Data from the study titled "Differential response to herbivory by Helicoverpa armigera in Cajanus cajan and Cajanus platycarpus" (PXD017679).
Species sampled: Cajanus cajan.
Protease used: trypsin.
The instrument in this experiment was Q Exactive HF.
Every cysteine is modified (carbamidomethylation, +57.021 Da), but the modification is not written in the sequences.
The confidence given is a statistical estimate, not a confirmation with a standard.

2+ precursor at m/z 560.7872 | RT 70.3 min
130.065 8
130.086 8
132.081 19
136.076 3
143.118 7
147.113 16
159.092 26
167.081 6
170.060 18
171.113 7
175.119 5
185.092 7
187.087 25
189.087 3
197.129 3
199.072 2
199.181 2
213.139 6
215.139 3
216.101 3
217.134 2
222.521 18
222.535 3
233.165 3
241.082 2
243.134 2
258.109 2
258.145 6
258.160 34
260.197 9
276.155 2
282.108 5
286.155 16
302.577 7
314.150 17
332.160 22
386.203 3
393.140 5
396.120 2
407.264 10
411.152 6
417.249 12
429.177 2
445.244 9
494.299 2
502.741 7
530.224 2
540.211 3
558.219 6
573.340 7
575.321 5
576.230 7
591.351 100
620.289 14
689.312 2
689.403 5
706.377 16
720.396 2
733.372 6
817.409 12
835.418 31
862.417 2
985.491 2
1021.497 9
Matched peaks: [(147.113, "y1"), (260.197, "y2"), (407.264, "y3"), (494.299, "y4"), (591.351, "y5"), (706.377, "y6"), (835.418, "y7"), (1021.497, "y8"), (286.155, "b2"), (530.224, "b4"), (130.086, "y1-17"), (573.340, "y5-18"), (817.409, "y7-18"), (502.741, "y8-17^2"), (258.160, "a2"), (167.081, "internal-PS-18"), (185.092, "internal-PS"), (314.150, "internal-PSF-18"), (332.160, "internal-PSF"), (445.244, "internal-PSFI"), (159.092, "W immonium")]
Hits: {"VWEDPSFIK": "confident"}
Modified residues: none
Error: -0.2 ppm
Cleavages seen: 8 of 8
Taxon: Cajanus cajan